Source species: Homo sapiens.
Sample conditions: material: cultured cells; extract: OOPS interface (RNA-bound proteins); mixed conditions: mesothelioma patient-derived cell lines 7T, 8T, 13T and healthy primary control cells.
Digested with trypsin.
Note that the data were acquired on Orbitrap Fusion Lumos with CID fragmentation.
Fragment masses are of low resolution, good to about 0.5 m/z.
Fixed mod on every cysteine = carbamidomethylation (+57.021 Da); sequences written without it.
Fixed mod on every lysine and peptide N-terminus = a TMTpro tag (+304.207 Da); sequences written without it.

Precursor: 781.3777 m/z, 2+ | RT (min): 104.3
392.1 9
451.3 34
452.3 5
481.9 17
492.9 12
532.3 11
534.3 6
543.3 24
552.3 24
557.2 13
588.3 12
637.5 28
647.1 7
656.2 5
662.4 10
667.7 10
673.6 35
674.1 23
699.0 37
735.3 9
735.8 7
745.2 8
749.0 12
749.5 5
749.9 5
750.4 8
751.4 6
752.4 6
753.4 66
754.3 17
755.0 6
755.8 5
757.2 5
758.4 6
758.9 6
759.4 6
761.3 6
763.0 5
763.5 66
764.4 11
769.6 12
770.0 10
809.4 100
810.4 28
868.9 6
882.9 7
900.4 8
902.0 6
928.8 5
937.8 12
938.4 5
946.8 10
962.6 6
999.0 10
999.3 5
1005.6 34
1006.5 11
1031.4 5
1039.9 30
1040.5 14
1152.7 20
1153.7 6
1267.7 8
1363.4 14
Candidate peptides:
- NNEFPVFDEF: 0.99
Modifications: only the fixed ones; Formula: C67[13C]7H101N13[15N]2O22; Error: -0.8 ppm; Backbone bonds with an ion: 6 of 9; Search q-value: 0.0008; Protein: Cyclic GMP-AMP synthase (CGAS, Q8N884); Location: 513-522; Precursor neutral mass: 1560.741 Da; Order not fixed by the main ion series: N1-E3, E9-F10
Fragment annotation: {"y4": 557.2, "y5": 656.2, "y6": 753.4, "y7": 900.4, "b3": 662.4, "b4": 809.4, "b6": 1005.6, "b7": 1152.7, "b8": 1267.7, "y3-H2O": 392.1, "y6-H2O": 735.3, "y6 M+1": 754.3, "b4 M+1": 810.4, "b6 M+1": 1006.5, "b7 M+1": 1153.7}